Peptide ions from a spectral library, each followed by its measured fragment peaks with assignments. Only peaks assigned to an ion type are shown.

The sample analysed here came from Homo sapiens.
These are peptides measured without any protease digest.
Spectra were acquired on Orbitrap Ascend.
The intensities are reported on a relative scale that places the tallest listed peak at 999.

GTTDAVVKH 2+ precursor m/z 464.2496
110.071 (234) (imm(H))
156.077 (658) (y1)
159.077 (76) (b2)
242.115 (117) (b3-H2O)
284.172 (162) (y2)
288.120 (67) (int. TDA)
383.241 (155) (y3)
428.181 (53) (b5-H2O)
435.737 (75) (y8++)
482.310 (200) (y4)
527.244 (68) (b6-H2O)
553.347 (122) (y5)
668.374 (250) (y6)
751.412 (196) (y7-H2O)
769.422 (999) (y7)
Certainty: 99%

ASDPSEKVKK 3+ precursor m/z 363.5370
129.102 (259) (y1-H2O)
131.082 (71) (a2)
147.113 (81) (y1)
159.077 (28) (b2)
275.209 (30) (y2)
356.265 (14) (y3-H2O)
359.724 (13) (y6++)
442.227 (29) (int. PSEK)
444.247 (19) (int. SEKV)
456.762 (28) (y8-H2O++)
502.371 (22) (y4)
541.300 (71) (int. PSEKV)
631.416 (43) (y5)
669.397 (22) (int. PSEKVK)
797.487 (214) (y7-H2O)
815.500 (999) (y7)
930.527 (87) (y8)
1017.561 (94) (y9)
Certainty: 99%

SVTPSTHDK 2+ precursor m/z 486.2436
110.071 (71) (imm(H))
129.102 (179) (y1-H2O)
130.086 (41) (y1-NH3)
147.113 (51) (y1)
159.113 (620) (a2)
187.108 (163) (b2)
262.139 (20) (y2)
288.155 (102) (b3)
333.665 (33) (y6-H2O++)
399.199 (63) (y3)
423.200 (25) (int. PSTH)
433.724 (19) (y8-H2O++)
500.247 (49) (y4)
538.226 (48) (int. PSTHD)
587.278 (104) (y5)
666.320 (37) (y6-H2O)
684.332 (999) (y6)
767.371 (206) (y7-H2O)
785.379 (861) (y7)
Certainty: 99%